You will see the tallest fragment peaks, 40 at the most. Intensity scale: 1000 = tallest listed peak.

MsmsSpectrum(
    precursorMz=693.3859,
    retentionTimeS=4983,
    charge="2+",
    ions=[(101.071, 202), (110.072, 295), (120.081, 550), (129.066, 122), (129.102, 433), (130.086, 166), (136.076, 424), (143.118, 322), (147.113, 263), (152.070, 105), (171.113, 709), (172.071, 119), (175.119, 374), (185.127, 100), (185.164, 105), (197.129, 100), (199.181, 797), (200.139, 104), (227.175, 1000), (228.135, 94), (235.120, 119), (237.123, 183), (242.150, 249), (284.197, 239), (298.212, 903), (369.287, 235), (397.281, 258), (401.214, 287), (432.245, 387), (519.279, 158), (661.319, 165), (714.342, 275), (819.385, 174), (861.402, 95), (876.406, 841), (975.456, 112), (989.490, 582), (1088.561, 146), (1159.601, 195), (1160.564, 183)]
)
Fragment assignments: 147.113 y(1); 432.245 y(4); 519.279 y(5); 819.385 y(8); 876.406 y(9); 989.490 y(10); 1088.561 y(11); 1159.601 y(12); 227.175 b(2); 298.212 b(3); 397.281 b(4); 129.102 y(1)-H2O; 130.086 y(1)-NH3; 199.181 a(2); 369.287 a(4); 143.118 int. AV-CO; 171.113 int. AV; 172.071 int. GN; 185.127 int. LA; 228.135 int. LGG; 284.197 int. LAV
First choice: LLAVLGGNESPTSK 99%
Elemental formula: C60H104N16O21 | Calculated monoisotopic mass: 1384.7562 Da | Error: +0.8 ppm | Share of listed intensity explained: 67% | Bond coverage: 8 of 13 | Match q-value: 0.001 | Taxon: Taeniopygia guttata | Termini: one end was not made by the enzyme | Residues the ladder does not order: G7-E9, P11-S13

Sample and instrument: The sample was obtained from Taeniopygia guttata. Sample conditions: run type: fraction series; extract: RIPA buffer protein extract, SDS-PAGE in-gel tryptic digest. Digestion protease: trypsin. The instrument in this experiment was Q Exactive; ions were fragmented by HCD.